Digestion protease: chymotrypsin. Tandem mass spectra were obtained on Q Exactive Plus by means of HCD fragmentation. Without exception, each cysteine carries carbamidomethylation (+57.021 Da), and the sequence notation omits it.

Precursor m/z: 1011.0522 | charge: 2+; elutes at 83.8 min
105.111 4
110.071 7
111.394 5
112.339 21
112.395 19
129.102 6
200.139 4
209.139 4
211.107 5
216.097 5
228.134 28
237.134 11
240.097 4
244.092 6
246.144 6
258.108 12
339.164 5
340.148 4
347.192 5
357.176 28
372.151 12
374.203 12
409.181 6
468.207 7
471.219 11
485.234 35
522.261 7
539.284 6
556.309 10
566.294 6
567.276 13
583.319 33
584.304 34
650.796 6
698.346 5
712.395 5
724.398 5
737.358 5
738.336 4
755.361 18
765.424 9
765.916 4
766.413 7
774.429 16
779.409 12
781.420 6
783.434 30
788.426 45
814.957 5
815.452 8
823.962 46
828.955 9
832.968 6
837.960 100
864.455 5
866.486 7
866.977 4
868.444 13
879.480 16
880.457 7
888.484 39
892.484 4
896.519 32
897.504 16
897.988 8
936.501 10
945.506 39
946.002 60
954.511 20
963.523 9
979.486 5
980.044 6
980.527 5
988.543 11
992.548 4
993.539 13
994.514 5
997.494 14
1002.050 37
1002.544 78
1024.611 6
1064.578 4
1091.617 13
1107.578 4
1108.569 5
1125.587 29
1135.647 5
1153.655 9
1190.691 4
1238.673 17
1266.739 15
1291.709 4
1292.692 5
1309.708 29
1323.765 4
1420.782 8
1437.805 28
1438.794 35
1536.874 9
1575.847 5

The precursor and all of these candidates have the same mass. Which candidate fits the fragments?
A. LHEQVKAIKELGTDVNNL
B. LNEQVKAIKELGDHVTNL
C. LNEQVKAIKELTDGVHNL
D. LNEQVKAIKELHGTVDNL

Choice B (LNEQVKAIKELGDHVTNL).

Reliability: firm, 99%
Matched peaks:
- imm(H), 110.071
- a2, 200.139
- int(HV-CO), 209.139
- b2-NH3, 211.107
- int(TN), 216.097
- b2, 228.134
- int(HV), 237.134
- int(EQ-H2O), 240.097
- int(NE), 244.092
- y2, 246.144
- int(EQ), 258.108
- b3-H2O, 339.164
- b3-NH3, 340.148
- y3, 347.192
- b3, 357.176
- int(NEQ), 372.151
- int(GDHV), 409.181
- b4-NH3, 468.207
- int(NEQV), 471.219
- b4, 485.234
- a5, 556.309
- b5-H2O, 566.294
- b5-NH3, 567.276
- y5, 583.319
- b5, 584.304
- y6, 698.346
- b6, 712.395
- y7-H2O, 737.358
- y7-NH3, 738.336
- y7, 755.361
- b7-H2O, 765.424
- b7-NH3, 766.413
- b7, 783.434
- b14 2+, 788.426
- y15-H2O 2+, 823.962
- b15-H2O 2+, 828.955
- y15 2+, 832.968
- b15 2+, 837.960
- y8, 868.444
- b16 2+, 888.484
- b8, 896.519
- b17-H2O 2+, 936.501
- b17 2+, 945.506
- y17-NH3 2+, 946.002
- y17 2+, 954.511
- y9-H2O, 979.486
- y9, 997.494
- parent-H2O 2+, 1002.050
- parent-NH3 2+, 1002.544
- b9, 1024.611
- y10-H2O, 1107.578
- y10-NH3, 1108.569
- y10, 1125.587
- b10-H2O, 1135.647
- b10, 1153.655
- y11, 1238.673
- b11, 1266.739
- y12-H2O, 1291.709
- y12-NH3, 1292.692
- y12, 1309.708
- b12, 1323.765
- b13-H2O, 1420.782
- y13, 1437.805
- b13, 1438.794
- y14, 1536.874
- b14, 1575.847